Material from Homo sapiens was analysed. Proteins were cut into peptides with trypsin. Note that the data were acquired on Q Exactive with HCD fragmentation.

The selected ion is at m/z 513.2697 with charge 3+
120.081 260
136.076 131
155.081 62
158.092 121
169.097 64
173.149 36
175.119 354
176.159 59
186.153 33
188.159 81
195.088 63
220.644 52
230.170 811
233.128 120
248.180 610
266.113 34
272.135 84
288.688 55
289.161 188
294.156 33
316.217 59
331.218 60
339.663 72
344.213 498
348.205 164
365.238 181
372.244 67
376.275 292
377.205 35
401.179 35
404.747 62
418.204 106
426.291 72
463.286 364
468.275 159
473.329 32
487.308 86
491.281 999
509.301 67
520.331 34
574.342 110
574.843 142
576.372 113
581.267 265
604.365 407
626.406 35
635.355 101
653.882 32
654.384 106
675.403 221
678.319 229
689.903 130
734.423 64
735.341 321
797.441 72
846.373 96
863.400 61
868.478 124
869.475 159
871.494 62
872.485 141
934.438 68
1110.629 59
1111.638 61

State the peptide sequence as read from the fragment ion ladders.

Neutral mass 1536.787 Da (precursor m/z 513.2697, 3+).

y ladder as read from the C-terminus, with water plus a proton (19.018) as the base:
y1 175.119: +156.101 = R
y2 289.161: +114.042 = N
y3 418.204: +129.043 = E
y4 581.267: +163.063 = Y
y5 678.319: +97.052 = P
y6 735.341: +57.022 = G
y7 863.400: +128.059 = Q
y8 934.438: +71.038 = A
Subtracting the last y ion from MH+: 603.36 = a stretch that the mass alone does not identify

In the b series, reading runs from the N-terminus and begins at a proton (1.007):
b1 344.213: +343.206 = N with the terminal +229.16
b2 491.281: +147.068 = F
b3 604.365: +113.084 = L/I
b4 675.403: +71.038 = A

The matched peptide is (tmt)-NFIAQGPYENR, calculated mass 1536.789 Da. The mass differences alone cannot distinguish L from I.

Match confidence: 99%
Assigned peaks: 120.08 = imm. F, 136.08 = imm. Y, 155.08 = internal GP, 158.09 = y1-17, 175.12 = y1, 230.17 = tag ion, 272.14 = y2-17, 289.16 = y2, 316.22 = a1, 339.66 = y5^2, 344.21 = b1, 401.18 = y3-17, 418.20 = y3, 463.29 = a2, 491.28 = b2, 576.37 = a3, 581.27 = y4, 604.37 = b3, 675.40 = b4, 678.32 = y5, 735.34 = y6, 846.37 = y7-17, 863.40 = y7, 934.44 = y8